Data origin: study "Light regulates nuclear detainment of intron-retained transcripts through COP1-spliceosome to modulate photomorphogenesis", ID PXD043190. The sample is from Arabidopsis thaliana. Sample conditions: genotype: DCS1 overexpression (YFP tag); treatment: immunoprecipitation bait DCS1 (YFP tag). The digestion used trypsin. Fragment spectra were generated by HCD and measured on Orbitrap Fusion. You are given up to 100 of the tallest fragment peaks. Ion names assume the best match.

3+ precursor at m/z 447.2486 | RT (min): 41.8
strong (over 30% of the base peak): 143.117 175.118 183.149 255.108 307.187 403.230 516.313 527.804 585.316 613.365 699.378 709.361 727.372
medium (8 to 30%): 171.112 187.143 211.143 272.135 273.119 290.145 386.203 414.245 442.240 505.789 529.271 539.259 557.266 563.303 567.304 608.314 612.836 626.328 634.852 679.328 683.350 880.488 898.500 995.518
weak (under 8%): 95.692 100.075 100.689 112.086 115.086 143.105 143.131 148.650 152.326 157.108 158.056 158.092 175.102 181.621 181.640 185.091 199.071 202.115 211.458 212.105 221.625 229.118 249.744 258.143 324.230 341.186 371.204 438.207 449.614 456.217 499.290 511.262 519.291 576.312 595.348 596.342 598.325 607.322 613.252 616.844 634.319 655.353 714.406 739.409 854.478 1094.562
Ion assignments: 175.118 -> y1, 290.145 -> y2, 403.230 -> y3, 516.313 -> y4, 613.365 -> y5, 307.187 -> y5(2+), 898.500 -> y8, 527.804 -> y9(2+), 585.316 -> y10(2+), 634.852 -> y11(2+), 171.112 -> b2, 442.240 -> b4, 221.625 -> b4(2+), 626.328 -> b6, 727.372 -> b7, 157.108 -> y1-H2O, 158.092 -> y1-NH3, 272.135 -> y2-H2O, 273.119 -> y2-NH3, 386.203 -> y3-NH3, 499.290 -> y4-NH3, 596.342 -> y5-NH3, 880.488 -> y8-H2O, 519.291 -> y9-NH3(2+), 576.312 -> y10-H2O(2+), 608.314 -> b6-H2O, 709.361 -> b7-H2O, 143.117 -> a2, 258.143 -> a3, 414.245 -> a4, 699.378 -> a7, 183.149 -> internal PL-CO, 185.091 -> internal PS, 211.143 -> internal PL, 229.118 -> internal ID, 324.230 -> internal PLI, 371.204 -> internal VDR, 456.217 -> internal DRPS, 112.086 -> immonium R-NH3
Likeliest peptide: AVDRPSTPLIDR (secure)
Modified residues: none
Elemental formula: C57H98N18O19
Error: -1.2 ppm
Share of listed intensity explained: 78%
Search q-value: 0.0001
Cleavage: one end was not made by the enzyme